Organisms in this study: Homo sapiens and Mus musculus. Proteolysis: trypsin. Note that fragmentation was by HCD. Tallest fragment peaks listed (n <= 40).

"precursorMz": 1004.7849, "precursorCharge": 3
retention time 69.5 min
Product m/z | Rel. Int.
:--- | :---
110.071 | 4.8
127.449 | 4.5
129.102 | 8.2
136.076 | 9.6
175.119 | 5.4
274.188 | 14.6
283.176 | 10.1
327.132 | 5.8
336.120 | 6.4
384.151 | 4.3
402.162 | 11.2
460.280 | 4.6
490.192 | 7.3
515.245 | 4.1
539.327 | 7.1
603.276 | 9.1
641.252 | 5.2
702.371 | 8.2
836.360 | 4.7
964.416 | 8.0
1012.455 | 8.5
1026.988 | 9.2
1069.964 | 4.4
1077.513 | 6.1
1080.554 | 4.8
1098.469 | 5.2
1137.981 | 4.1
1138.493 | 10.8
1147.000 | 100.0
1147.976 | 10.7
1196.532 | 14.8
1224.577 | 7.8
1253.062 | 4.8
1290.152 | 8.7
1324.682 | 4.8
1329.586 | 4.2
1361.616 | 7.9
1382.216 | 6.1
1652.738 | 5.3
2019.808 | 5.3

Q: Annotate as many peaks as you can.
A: {"175.119": "y1", "274.188": "y2", "836.360": "y7", "964.416": "y8", "1077.513": "y9", "1224.577": "y10", "1361.616": "y11", "1652.738": "y13", "1012.455": "y17++", "1069.964": "y18++", "1098.469": "y19++", "1147.000": "y20++", "1196.532": "y21++", "1253.062": "y22++", "336.120": "b3", "1137.981": "y20-H2O++", "1138.493": "y20-NH3++", "490.192": "b5-H2O", "603.276": "b6-H2O", "110.071": "immonium H", "136.076": "immonium Y"}

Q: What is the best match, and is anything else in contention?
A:
#1 YDGATIVPGDQGADYQHFIQQCTDDVR: confident, 99%

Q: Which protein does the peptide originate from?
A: Coactosin-like protein (Cotl1, Q9CQI6, Mus musculus), residues 31 to 57.

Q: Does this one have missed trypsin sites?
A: No missed cleavages.

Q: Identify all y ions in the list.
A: y1, y2, y7, y8, y9, y10, y11, y13, y17, y18, y19, y20, y21 and y22.

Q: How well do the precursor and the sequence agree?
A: Error -0.9 ppm vs. calculated m/z 1004.7858.